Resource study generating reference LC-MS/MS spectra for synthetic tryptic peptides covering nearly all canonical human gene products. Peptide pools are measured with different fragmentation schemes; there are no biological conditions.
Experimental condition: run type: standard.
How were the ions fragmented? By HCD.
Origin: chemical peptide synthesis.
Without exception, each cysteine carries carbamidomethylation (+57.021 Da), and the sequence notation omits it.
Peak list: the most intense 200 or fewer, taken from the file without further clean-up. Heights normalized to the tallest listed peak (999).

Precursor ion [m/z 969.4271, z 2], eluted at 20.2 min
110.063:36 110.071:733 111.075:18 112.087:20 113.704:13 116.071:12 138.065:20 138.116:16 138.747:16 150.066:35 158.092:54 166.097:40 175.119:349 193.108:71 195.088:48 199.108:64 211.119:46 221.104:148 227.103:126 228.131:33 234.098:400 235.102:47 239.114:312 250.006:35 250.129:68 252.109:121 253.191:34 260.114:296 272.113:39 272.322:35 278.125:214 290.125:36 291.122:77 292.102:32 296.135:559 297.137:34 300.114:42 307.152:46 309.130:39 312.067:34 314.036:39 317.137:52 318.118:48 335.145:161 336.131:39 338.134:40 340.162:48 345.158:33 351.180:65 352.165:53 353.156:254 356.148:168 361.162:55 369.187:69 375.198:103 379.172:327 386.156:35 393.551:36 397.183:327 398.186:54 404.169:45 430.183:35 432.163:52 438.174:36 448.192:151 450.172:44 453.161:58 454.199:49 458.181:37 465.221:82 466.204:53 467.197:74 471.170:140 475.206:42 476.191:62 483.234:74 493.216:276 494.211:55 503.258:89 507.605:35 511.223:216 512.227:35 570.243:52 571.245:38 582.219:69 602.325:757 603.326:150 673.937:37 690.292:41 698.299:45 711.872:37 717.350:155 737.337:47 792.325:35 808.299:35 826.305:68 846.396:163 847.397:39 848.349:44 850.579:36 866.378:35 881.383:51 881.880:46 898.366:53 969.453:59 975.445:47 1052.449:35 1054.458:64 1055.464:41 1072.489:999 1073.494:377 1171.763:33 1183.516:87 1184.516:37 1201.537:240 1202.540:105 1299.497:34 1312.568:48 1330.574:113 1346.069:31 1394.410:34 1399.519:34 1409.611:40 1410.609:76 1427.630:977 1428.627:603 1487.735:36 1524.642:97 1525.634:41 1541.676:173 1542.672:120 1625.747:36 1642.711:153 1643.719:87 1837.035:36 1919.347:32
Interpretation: GTHTNPEEPEEDVQAER
How sure: 99%
PTMs: none | Molecular formula: C78H120N24O34 | Theoretical neutral mass: 1936.8399 Da | Mass error: -0.1 ppm | Share of listed intensity explained: 73% | Bond coverage: 13 of 16 | Precursor neutral mass: 1936.840 Da | Residues the ladder does not order: G1-H3, A15-E16
Peak assignments: 110.071 = Imm-H, 111.075 = Imm-H isotope, 112.087 = Imm-R-NH3, 158.092 = y1-NH3, 175.119 = y1, 199.108 = int(PE-CO), 211.119 = int(TH-CO), 221.104 = int(TH-H2O), 227.103 = int(PE), 239.114 = int(TH), 278.125 = b3-H2O, 296.135 = b3, 297.137 = b3 isotope, 335.145 = int(HTN-H2O), 338.134 = int(PEE-H2O), 340.162 = int(THT), 353.156 = int(HTN), 356.148 = int(PEE), 369.187 = a4, 375.198 = y3, 379.172 = b4-H2O, 397.183 = b4, 398.186 = b4 isotope, 471.170 = int(PEED), 483.234 = a5, 493.216 = b5-H2O, 503.258 = y4, 511.223 = b5, 512.227 = b5 isotope, 570.243 = int(PEEDV), 571.245 = int(PEEDV) isotope, 602.325 = y5, 603.326 = y5 isotope, 698.299 = int(PEEDVQ), 717.350 = y6, 846.396 = y7, 847.397 = y7 isotope, 848.349 = b8-H2O, 881.383 = y15-H2O²⁺, 881.880 = y15-H2O²⁺ isotope, 975.445 = y8, 1072.489 = y9, 1073.494 = y9 isotope, 1183.516 = y10-H2O, 1184.516 = y10-H2O isotope, 1201.537 = y10, 1202.540 = y10 isotope, 1312.568 = y11-H2O, 1330.574 = y11, 1409.611 = y12-H2O, 1410.609 = y12-NH3, 1427.630 = y12, 1428.627 = y12 isotope, 1524.642 = y13-NH3, 1525.634 = y13-NH3 isotope, 1541.676 = y13, 1542.672 = y13 isotope, 1642.711 = y14, 1643.719 = y14 isotope